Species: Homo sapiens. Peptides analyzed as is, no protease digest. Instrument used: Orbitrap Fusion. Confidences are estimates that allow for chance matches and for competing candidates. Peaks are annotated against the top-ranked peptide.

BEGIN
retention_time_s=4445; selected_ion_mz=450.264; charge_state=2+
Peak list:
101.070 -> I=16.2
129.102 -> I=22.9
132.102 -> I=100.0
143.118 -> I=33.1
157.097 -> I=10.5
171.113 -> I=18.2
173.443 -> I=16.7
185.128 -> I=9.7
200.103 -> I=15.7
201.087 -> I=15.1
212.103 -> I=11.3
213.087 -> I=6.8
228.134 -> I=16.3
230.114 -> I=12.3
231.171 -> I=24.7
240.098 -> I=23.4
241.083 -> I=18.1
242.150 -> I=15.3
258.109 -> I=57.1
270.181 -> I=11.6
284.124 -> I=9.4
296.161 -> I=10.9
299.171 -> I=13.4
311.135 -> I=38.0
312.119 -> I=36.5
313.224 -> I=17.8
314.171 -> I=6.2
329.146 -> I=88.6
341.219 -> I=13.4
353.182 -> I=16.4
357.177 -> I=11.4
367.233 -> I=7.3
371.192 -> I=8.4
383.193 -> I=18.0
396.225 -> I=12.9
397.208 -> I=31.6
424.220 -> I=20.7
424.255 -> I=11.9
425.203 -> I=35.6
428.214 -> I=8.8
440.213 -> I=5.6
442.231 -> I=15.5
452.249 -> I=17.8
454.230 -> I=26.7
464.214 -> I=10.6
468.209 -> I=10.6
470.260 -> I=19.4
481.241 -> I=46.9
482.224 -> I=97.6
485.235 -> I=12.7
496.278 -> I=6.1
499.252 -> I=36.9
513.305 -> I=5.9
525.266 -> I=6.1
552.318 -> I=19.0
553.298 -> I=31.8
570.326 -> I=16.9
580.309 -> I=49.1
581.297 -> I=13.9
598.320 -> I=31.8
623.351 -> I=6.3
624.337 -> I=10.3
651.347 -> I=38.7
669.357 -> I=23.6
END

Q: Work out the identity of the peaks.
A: 101.070 a1, 129.102 int GV-CO, 132.102 y1, 143.118 int LG-CO, 157.097 int GV, 171.113 int LG, 185.128 int AL, 201.087 int EA, 228.134 int GVA, 230.114 a2, 231.171 y2, 240.098 b2-H2O, 241.083 b2-NH3, 242.150 int ALG, 258.109 b2, 270.181 int LGV, 296.161 int EAL-H2O, 311.135 b3-H2O, 312.119 b3-NH3, 314.171 int EAL, 329.146 b3, 341.219 int ALGV, 371.192 int EALG, 424.220 b4-H2O, 425.203 b4-NH3, 442.231 b4, 481.241 b5-H2O, 482.224 b5-NH3, 499.252 b5, 570.326 a6, 580.309 b6-H2O, 581.297 b6-NH3, 598.320 b6, 651.347 b7-H2O, 669.357 b7

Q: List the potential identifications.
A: QEALGVAVI
Estimated confidence: 99%